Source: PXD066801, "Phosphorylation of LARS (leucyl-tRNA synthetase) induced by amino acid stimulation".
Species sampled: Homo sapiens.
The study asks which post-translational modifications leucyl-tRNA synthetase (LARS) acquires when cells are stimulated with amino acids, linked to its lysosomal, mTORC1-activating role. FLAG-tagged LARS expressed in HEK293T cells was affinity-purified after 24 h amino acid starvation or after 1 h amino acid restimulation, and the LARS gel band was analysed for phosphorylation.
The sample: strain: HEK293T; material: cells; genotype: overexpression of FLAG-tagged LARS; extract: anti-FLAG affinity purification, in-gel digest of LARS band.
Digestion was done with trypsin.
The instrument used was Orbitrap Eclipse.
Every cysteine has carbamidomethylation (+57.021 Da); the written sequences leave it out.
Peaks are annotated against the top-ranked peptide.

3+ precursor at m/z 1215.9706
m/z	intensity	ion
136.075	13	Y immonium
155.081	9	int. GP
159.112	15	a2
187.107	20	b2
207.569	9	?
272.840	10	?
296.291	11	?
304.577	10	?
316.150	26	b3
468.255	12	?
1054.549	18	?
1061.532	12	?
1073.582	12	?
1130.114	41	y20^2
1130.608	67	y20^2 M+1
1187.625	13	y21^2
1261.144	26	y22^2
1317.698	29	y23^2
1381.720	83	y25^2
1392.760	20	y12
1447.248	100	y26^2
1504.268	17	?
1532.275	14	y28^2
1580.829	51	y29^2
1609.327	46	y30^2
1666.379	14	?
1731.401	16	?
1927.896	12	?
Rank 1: SVELGPGIMGAIFDGIQRPLSDISSQTQSIYIPR
Estimated confidence: 90%
Modifications: none
Formula: C161H261N43O51S
Calculated mass: 3644.8872 Da
Precursor mass error: +0.8 ppm
Bond coverage: 12 of 33
From protein: V-type proton ATPase catalytic subunit A (ATP6V1A, P38606)
Protein positions: 87-120
Taxon: Homo sapiens
Neutral mass: 3644.890 Da
Cleavage: one end was not made by the enzyme
Residues whose order the peaks leave open: S1-V2, G7-I8, G10-A11, G15-D22, I23-R34